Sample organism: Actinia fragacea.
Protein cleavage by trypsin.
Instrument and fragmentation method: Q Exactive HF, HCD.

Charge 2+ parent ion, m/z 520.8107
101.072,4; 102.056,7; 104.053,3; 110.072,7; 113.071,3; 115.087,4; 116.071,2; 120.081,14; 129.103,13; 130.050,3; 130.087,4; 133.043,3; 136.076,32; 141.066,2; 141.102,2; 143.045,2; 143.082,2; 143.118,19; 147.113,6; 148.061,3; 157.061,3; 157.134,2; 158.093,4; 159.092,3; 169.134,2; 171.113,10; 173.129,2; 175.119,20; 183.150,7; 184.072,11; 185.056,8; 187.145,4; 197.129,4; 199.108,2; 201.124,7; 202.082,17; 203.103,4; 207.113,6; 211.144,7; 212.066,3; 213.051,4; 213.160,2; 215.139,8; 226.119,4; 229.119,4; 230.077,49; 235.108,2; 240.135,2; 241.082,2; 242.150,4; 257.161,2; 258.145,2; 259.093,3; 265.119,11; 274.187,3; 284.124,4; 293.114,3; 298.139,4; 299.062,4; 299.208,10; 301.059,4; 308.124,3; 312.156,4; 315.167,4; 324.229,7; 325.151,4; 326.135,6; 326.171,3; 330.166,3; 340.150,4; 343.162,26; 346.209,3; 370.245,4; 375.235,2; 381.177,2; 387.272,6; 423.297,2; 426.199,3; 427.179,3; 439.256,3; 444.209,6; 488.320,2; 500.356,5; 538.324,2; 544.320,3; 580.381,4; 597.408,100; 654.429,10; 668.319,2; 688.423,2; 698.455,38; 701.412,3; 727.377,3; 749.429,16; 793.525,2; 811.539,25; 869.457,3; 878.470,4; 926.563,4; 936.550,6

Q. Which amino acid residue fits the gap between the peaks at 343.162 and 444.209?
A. The gap equals 101.047 and corresponds to threonine (T), which has a residue mass of 101.048.

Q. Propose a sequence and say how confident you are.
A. NDLTPILVR (99%)

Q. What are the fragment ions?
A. 175.119 [y1], 274.187 [y2], 387.272 [y3], 500.356 [y4], 597.408 [y5], 299.208 [y5 2+], 698.455 [y6], 811.539 [y7], 926.563 [y8], 230.077 [b2], 343.162 [b3], 444.209 [b4], 158.093 [y1-NH3], 257.161 [y2-NH3], 370.245 [y3-NH3], 580.381 [y5-NH3], 793.525 [y7-H2O], 212.066 [b2-H2O], 213.051 [b2-NH3], 325.151 [b3-H2O], 326.135 [b3-NH3], 426.199 [b4-H2O], 427.179 [b4-NH3], 202.082 [a2], 315.167 [a3], 171.113 [internal TP-CO], 183.150 [internal PI-CO], 187.145 [internal LT-CO], 197.129 [internal LT-H2O], 199.108 [internal TP], 201.124 [internal DL-CO], 211.144 [internal PI], 213.160 [internal LV], 215.139 [internal LT], 229.119 [internal DL], 312.156 [internal DLT-H2O], 324.229 [internal PIL], 330.166 [internal DLT], 423.297 [internal PILV]